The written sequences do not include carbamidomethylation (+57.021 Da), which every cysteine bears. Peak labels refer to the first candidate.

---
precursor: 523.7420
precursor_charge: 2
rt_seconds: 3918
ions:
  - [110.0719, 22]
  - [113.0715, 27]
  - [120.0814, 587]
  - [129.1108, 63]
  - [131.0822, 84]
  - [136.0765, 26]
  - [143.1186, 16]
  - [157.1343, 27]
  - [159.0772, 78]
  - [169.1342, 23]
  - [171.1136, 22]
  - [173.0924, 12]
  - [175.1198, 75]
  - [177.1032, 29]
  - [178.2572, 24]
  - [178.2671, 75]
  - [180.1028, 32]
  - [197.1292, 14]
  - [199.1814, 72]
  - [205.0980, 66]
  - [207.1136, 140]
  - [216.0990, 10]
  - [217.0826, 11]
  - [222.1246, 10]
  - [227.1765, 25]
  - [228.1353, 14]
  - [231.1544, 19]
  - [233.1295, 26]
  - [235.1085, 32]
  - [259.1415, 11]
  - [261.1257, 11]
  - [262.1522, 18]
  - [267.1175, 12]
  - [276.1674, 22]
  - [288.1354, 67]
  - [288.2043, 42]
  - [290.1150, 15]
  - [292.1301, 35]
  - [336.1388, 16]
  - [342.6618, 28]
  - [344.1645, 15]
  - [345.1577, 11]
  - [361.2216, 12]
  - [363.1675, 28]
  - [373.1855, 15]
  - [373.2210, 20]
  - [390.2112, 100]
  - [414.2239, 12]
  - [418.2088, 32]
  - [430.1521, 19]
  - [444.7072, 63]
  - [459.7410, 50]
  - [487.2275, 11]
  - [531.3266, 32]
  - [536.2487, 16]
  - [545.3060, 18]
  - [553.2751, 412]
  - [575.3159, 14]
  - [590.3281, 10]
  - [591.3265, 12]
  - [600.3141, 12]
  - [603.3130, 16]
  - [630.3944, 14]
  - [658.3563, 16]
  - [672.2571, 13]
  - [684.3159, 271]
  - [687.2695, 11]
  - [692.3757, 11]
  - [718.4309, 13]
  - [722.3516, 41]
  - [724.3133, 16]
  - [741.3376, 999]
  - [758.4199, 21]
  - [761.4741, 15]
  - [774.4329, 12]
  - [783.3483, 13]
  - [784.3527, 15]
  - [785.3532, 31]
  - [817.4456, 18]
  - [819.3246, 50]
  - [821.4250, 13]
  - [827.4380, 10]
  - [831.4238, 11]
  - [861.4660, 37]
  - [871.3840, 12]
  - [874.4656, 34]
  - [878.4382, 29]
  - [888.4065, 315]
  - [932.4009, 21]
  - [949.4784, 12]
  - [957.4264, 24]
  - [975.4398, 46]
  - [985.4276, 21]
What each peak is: 175.1198: y1; 276.1674: y2; 390.2112: y3; 553.2751: y4; 684.3159: y5; 342.6618: y5++; 741.3376: y6; 888.4065: y7; 444.7072: y7++; 975.4398: y8; 159.0772: b2; 363.1675: b4; 259.1415: y2-NH3; 373.1855: y3-NH3; 536.2487: y4-NH3; 724.3133: y6-NH3; 871.3840: y7-NH3; 957.4264: y8-H2O; 288.1354: b3-H2O; 345.1577: b4-H2O; 131.0822: a2; 177.1032: FG-CO internal; 205.0980: FG internal; 207.1136: SF-CO internal; 216.0990: NT internal; 235.1085: SF internal; 292.1301: SFG internal; 336.1388: FGM internal; 120.0814: imm(F); 136.0765: imm(Y)
Top candidate: ASFGMYNTR (confidence 99%)
Modified residues: none; Chemical formula: C45H67N13O14S; Error: +4.1 ppm; Bonds covered: 8 of 8; Protein: Cysteine desulfurase (RHE_CH02249, Q2K807); Taxon: Rhizobium etli; Order not shown by the fragments: none

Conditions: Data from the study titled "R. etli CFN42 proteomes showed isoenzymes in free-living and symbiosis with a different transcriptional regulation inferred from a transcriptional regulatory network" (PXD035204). organism=Rhizobium etli CFN 42. Recorded for this sample: strain: CFN42; material: bacteroids from root nodules; setting: symbiosis with Phaseolus vulgaris; time: 18 days post-inoculation. The digestion used trypsin. Acquired on LTQ with HCD.